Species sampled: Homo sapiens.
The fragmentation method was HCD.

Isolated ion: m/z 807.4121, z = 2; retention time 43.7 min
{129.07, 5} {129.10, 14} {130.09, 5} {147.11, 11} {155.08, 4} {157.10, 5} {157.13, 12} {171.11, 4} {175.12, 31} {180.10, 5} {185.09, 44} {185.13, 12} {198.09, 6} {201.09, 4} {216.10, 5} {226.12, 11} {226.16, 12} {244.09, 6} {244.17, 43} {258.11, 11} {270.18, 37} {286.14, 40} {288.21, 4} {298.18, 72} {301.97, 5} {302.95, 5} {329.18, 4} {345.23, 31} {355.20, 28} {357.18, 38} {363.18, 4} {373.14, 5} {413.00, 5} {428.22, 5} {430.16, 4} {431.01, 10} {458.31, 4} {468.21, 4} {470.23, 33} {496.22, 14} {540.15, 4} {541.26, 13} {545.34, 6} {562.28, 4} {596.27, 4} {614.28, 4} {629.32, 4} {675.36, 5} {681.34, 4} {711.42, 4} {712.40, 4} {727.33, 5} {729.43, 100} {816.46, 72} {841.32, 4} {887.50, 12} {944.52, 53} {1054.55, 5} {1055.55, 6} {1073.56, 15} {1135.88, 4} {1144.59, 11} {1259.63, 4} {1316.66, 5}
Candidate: [Acetyl]-AALGDAEGASPSSLGLR
Probability: 0.99
Not ruled out: n/a
Modifications: acetylation on the N-terminus | Elemental formula: C67H112N20O26 | Error: +2.5 ppm | Explained intensity: 78% | Species: Homo sapiens | Measured neutral mass: 1612.810 Da
Fragment assignments:
129.07: int GA
157.10: a2+
157.13: int AL-CO
171.11: int LG
175.12: y1+
185.09: b2+
185.13: int AL
198.09: int GAS-H2O
201.09: int AE
216.10: int GAS
244.09: int GDA
258.11: int AEG
270.18: a3+
286.14: int LGD
288.21: y2+
298.18: b3+
345.23: y3+
355.20: b4+
357.18: int ALGD
373.14: int GDAE
458.31: y4+
470.23: b5+
541.26: b6+
545.34: y5+
711.42: y7-H2O+
712.40: y7-NH3+
727.33: b8+
729.43: y7+
816.46: y8+
887.50: y9+
944.52: y10+
1055.55: y11-H2O+
1073.56: y11+
1144.59: y12+
1259.63: y13+
1316.66: y14+